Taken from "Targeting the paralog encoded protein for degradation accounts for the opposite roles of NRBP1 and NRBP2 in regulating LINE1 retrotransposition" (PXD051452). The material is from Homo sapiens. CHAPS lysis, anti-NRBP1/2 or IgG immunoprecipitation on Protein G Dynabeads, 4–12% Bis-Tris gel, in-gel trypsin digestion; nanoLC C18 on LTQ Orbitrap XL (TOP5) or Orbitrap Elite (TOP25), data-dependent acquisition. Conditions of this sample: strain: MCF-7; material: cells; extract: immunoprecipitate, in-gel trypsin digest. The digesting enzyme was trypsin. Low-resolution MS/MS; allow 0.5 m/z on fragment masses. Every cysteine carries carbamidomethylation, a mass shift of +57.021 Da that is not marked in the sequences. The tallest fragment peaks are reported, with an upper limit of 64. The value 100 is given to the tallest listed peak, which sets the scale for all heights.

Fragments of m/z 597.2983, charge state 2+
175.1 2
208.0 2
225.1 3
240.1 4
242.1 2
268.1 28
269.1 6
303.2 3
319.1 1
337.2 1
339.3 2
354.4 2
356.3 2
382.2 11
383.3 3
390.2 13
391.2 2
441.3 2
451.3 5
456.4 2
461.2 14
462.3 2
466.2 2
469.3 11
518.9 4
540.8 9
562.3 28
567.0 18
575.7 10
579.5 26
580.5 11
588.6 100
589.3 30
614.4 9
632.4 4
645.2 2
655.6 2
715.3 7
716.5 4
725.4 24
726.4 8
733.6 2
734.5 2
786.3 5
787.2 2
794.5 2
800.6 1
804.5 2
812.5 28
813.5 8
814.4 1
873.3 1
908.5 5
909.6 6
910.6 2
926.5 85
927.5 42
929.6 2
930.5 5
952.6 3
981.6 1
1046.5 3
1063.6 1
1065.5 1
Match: (+26.02)-LQNSYTASQR
Estimated probability: 45%
Labelled peaks:
175.1 y1+
240.1 a2+
268.1 b2+
303.2 y2+
382.2 b3+
383.3 b3+ isotope
390.2 y3+
391.2 y3+ isotope
441.3 a4+
451.3 b4-H2O+
461.2 y4+
462.3 y4+ isotope
469.3 b4+
562.3 y5+
588.6 prec-H2O++
614.4 b5-H2O+
632.4 b5+
715.3 b6-H2O+
725.4 y6+
726.4 y6+ isotope
812.5 y7+
813.5 y7+ isotope
908.5 y8-H2O+
909.6 y8-NH3+
910.6 y8-NH3+ isotope
926.5 y8+
927.5 y8+ isotope